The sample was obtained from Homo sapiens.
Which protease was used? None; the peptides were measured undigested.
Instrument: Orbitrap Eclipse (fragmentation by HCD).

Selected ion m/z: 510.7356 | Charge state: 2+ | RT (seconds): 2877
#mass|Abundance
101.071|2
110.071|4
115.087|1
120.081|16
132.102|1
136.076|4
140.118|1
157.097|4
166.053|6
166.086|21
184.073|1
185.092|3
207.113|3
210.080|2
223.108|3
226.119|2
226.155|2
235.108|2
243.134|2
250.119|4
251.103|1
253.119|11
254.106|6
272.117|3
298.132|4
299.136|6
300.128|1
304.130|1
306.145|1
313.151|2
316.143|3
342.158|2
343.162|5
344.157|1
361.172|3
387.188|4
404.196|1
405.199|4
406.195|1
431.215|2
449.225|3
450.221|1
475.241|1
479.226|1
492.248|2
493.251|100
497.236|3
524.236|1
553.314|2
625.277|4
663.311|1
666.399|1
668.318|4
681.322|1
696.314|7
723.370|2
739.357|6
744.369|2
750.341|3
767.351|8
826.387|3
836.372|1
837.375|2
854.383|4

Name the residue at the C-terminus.
Phenylalanine, i.e. F.

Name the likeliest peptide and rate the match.
SPQPSPSSSF 0.99

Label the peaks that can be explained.
101.07 is Q immonium | 120.08 is F immonium | 157.10 is a(2) | 166.09 is y(1) | 185.09 is b(2) | 235.11 is y(2)-H2O | 253.12 is y(2) | 313.15 is b(3) | 479.23 is b(5)-H2O | 497.24 is b(5) | 524.24 is y(5) | 663.31 is b(7)-H2O | 681.32 is b(7) | 750.34 is b(8)-H2O | 836.37 is y(8) | 837.38 is b(9)-H2O
Likely co-fragmented peptide: RYSSMAASF (2+), giving 625.28 is b(5) | 696.31 is b(6) | 767.35 is b(7) | 854.38 is b(8)